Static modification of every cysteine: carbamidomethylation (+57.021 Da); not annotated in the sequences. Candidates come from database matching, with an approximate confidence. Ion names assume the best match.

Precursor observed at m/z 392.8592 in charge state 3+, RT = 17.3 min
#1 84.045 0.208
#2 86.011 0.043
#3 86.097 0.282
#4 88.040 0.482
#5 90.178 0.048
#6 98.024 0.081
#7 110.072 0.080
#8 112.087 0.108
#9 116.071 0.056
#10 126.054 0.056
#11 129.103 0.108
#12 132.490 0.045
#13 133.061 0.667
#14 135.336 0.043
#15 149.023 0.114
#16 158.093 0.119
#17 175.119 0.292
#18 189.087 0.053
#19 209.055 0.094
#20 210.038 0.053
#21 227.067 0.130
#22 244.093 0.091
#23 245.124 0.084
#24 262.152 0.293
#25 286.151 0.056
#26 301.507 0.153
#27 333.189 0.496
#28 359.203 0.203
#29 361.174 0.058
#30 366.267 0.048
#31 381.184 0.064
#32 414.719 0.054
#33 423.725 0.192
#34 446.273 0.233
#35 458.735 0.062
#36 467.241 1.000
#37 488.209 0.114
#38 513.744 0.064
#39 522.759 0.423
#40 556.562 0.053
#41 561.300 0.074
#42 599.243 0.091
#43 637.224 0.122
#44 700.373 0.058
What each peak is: E-H2O immonium 84.045, L/I immonium 86.097, a1 88.040, R-NH3 immonium 112.087, y1-NH3 158.093, y1 175.119, b2-NH3 227.067, b2 244.093, y2-NH3 245.124, y2 262.152, int. ER 286.151, y3 333.189, y6 2+ 359.203, y7-H2O 2+ 414.719, y7 2+ 423.725, y4 446.273, y8 2+ 467.241, int. SERD 488.209, y9-NH3 2+ 522.759, y5 561.300, b5-NH3 599.243, y6-NH3 700.373
Candidate: DQSERDLASR 0.99
Elemental formula: C45H77N17O20
Calculated mass: 1175.5531 Da
Mass error: +2.3 ppm
Bonds covered: 8 of 9
Precursor neutral mass: 1175.556 Da
Order not shown by the fragments: D1-Q2

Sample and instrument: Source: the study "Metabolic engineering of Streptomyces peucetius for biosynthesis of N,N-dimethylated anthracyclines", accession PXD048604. Organism: Streptomyces peucetius subsp. caesius. The proteins had been digested by trypsin. Instrument and fragmentation method: Q Exactive HF, HCD.